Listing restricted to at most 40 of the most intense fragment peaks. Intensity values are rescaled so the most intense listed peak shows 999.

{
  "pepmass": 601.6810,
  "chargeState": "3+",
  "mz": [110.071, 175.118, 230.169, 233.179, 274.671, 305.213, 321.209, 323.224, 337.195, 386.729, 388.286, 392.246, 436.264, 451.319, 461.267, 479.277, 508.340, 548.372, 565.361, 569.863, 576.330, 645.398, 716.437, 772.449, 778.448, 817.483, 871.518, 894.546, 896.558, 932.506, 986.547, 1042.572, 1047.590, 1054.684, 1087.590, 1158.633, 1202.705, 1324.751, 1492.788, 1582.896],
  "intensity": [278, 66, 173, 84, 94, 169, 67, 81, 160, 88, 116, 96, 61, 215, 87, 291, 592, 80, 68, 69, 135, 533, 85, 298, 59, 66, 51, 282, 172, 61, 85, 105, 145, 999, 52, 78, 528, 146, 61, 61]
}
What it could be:
1. (tmtpro)-SSPPVVDTAHGK(tmtpro), firm
Modifications: a TMTpro tag on the N-terminus and a TMTpro tag on K12 | Mass error: +1.6 ppm | Cleavages seen: 10 of 11 | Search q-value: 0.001 | Peptide ends: one end was not made by the enzyme | Stretches of unproven order: P4-V5
Marked peaks:
- y1, 451.319
- y2, 508.340
- y3, 645.398
- y4, 716.437
- y5, 817.483
- y6, 932.506
- y10, 1324.751
- b1, 392.246
- b2, 479.277
- b3, 576.330
- b5, 772.449
- b6, 871.518
- b7, 986.547
- b8, 1087.590
- b9, 1158.633
- b2-H2O, 461.267
- Imm-H, 110.071
- cleaved tag, 305.213

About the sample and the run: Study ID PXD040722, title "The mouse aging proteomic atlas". The sample was obtained from Mus musculus. Recorded for this sample: strain: C57BL/6J; genotype: wild type; mixed in run: ages 6, 15, 24 and 30 months. Digestion enzyme: trypsin. MS/MS acquired on Orbitrap Fusion Lumos.